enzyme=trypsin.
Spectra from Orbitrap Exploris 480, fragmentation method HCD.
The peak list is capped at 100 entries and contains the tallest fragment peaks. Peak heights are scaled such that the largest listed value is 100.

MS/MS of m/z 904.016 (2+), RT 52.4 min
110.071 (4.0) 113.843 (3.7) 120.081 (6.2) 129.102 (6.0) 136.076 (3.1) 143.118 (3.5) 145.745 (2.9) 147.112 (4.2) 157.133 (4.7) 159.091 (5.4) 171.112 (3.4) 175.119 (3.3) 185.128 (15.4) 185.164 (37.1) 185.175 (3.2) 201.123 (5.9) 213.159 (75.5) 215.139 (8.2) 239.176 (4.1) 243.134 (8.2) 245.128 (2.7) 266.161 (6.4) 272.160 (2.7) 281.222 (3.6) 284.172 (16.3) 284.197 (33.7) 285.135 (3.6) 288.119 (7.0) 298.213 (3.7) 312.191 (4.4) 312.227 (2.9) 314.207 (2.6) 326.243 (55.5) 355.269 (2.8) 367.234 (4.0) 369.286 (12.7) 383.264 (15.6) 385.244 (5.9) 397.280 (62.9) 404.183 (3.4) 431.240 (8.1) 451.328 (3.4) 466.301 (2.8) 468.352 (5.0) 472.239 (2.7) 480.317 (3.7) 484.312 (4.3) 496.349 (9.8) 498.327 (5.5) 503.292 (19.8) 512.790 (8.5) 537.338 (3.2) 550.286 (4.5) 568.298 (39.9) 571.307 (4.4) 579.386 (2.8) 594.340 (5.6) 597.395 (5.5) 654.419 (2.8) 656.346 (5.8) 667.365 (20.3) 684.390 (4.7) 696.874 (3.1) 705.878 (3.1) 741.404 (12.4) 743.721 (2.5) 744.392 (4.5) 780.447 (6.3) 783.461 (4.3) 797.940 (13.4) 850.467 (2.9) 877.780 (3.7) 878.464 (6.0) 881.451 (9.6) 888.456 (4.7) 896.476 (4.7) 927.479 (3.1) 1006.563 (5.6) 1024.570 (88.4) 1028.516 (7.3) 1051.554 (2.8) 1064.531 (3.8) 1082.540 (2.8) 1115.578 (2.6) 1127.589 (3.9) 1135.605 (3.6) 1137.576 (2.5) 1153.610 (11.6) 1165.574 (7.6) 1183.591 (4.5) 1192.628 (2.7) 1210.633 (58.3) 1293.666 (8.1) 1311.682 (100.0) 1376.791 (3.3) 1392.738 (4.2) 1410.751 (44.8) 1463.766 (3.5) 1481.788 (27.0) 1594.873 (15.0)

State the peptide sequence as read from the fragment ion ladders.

Precursor neutral mass is 1806.017 Da (m/z 904.016, charge state 2+).

With water plus a proton (19.018) as the starting point, the y ladder from the C-terminus reads:
y1 147.112: +128.094 = K
y2 284.172: +137.060 = H
y3 431.240: +147.068 = F
y4 568.298: +137.058 = H
y5 667.365: +99.067 = V
y6 780.447: +113.082 = L/I
y8 1024.570: +244.123 = a gap (could be F + P, or L/I + M, in either order)
y9 1153.610: +129.040 = E
y10 1210.633: +57.023 = G
y11 1311.682: +101.049 = T
y12 1410.751: +99.069 = V
y13 1481.788: +71.037 = A
y14 1594.873: +113.085 = L/I
From the last y ion to the whole peptide (MH+): 212.15 = a gap (could be L/I + V, in either order)

b series, N-terminal end first, starting from the mass of a proton (1.007):
b2 213.159: +212.152 = a gap (could be L/I + V, in either order)
b3 326.243: +113.084 = L/I
b4 397.280: +71.037 = A
b5 496.349: +99.069 = V
b6 597.395: +101.046 = T
b7 654.419: +57.024 = G
b8 783.461: +129.042 = E
b? 1376.791: +593.330 = a gap (residues unknown)
What is left from the last b ion to MH+ less water: 412.22 = a gap (residues unknown)

These steps get as far as <gap 212.152>LAVTGE<gap 244.123>LVHFHK, leaving the gaps open. I and L are not distinguished.

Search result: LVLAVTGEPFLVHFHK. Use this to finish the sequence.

The gap of 212.152 is LV, calculated 212.152.
The gap of 244.123 is PF, calculated 244.121.
The peptide's calculated mass is 1806.019 Da.

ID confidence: very strong, 99%
What each peak is: y1 (147.112), y2 (284.172), y3 (431.240), y4 (568.298), y5 (667.365), y6 (780.447), y8 (1024.570), y8++ (512.790), y9 (1153.610), y10 (1210.633), y11 (1311.682), y11++ (656.346), y12 (1410.751), y12++ (705.878), y13 (1481.788), y13++ (741.404), y14 (1594.873), y14++ (797.940), b2 (213.159), b3 (326.243), b4 (397.280), b5 (496.349), b6 (597.395), b7 (654.419), b8 (783.461), b13 (1376.791), y1-H2O (129.102), y2-H2O (266.161), y4-H2O (550.286), y9-H2O (1135.605), y10-H2O (1192.628), y11-H2O (1293.666), y12-H2O (1392.738), y12-H2O++ (696.874), y13-H2O (1463.766), b6-H2O (579.386), a2 (185.164), a4 (369.286), a5 (468.352), internal AV-CO (143.118), internal LA-CO (157.133), internal AV (171.112), internal LA (185.128), internal VT (201.123), internal PF (245.128), internal AVT (272.160), internal VLA (284.197), internal HF (285.135), internal TGE (288.119), internal VLAV (383.264), internal LAVT (385.244), internal PFLVH (594.340), immonium H (110.071), immonium F (120.081)